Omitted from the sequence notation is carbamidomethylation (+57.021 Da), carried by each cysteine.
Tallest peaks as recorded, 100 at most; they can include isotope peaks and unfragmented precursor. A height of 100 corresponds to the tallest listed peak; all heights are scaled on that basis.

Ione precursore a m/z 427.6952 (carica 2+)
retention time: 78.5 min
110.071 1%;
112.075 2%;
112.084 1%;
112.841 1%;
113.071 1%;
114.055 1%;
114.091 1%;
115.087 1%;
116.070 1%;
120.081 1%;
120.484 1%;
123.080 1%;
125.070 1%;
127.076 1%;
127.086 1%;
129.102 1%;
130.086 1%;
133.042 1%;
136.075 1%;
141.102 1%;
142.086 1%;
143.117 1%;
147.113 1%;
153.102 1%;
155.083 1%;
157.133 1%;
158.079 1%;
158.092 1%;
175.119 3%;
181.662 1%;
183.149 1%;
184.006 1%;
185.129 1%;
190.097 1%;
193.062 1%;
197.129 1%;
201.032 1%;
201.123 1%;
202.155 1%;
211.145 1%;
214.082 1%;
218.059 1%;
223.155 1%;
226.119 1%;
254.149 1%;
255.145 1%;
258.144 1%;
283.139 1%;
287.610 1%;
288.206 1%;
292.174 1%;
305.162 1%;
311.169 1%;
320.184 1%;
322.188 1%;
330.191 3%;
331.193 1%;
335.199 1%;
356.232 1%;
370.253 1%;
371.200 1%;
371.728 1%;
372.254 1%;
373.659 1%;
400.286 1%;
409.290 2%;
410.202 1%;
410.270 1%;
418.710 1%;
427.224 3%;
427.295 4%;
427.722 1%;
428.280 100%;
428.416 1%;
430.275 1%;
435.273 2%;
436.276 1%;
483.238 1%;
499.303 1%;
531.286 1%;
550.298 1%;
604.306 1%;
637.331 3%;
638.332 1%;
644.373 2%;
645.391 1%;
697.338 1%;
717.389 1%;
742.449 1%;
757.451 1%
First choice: GCSDLFR
Chance of being right: 0.99
Modifications: only the fixed ones
Calculated mass: 853.3752 Da
Cleavages seen: 5 of 6
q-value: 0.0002
From protein: Cyclopropane mycolic acid synthase 2 (cmaA2, P9WPB5)
Location: 283-289
Annotation: y1 at 175.119, y2 at 322.188, y3 at 435.273, y4 at 550.298, y5 at 637.331, b2 at 218.059, y1-NH3 at 158.092, y2-NH3 at 305.162, immonium F at 120.081, immonium C(cam) at 133.042, y3 13C at 436.276, y5 13C at 638.332

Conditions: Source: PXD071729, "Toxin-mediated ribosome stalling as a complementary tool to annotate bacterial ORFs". The sample material stems from Mycobacterium tuberculosis H37Rv. Proteins were subjected to digestion with trypsin. Mass spectrometer used: Orbitrap Eclipse.